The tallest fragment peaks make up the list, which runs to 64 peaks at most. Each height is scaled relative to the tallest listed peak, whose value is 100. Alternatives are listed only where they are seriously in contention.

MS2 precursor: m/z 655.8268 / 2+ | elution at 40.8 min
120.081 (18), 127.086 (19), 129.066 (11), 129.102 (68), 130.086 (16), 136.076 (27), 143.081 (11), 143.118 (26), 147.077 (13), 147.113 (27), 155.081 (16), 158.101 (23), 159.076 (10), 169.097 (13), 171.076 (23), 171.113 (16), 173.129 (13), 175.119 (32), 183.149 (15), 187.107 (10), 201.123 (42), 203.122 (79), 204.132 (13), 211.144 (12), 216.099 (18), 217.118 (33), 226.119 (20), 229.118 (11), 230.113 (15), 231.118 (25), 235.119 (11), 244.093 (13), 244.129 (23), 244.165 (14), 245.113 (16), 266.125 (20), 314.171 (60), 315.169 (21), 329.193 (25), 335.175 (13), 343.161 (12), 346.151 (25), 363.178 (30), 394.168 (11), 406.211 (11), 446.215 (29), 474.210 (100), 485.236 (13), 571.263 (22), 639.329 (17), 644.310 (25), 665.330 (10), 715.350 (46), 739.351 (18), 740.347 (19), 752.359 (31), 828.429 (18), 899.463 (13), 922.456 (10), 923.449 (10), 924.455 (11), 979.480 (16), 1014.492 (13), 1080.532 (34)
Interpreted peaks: 147.113 (y1 +K); 204.132 (y2 +G); 335.175 (y3 +M); 406.211 (y4 +A); 665.330 (y7 +STA); 752.359 (y8 +S); 922.456 (y10 +GI); 979.480 (y11 +G); 1080.532 (y12 +T); 231.118 (b2 +MV); 446.215 (b5 +TGG); 129.102 (y1-H2O); 130.086 (y1-NH3); 187.107 (y2-NH3); 715.350 (b8-H2O); 203.122 (a2); 216.099 (internal TGG); 226.119 (internal TAA-H2O); 244.129 (internal TAA)
Call: MVTGGISSTAAMGK
Estimated probability: 99%
Modified residues: none
Monoisotopic mass: 1309.6370 Da
Cleavages seen: 10 of 13
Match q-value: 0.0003
Order taken from the database: M1-V2, S8-A10

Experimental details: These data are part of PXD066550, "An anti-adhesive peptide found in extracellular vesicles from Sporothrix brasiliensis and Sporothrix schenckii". The sample analysed here came from Sporothrix sp. Protease for the digest: trypsin. Fragment spectra were generated by HCD and measured on Orbitrap Exploris 480.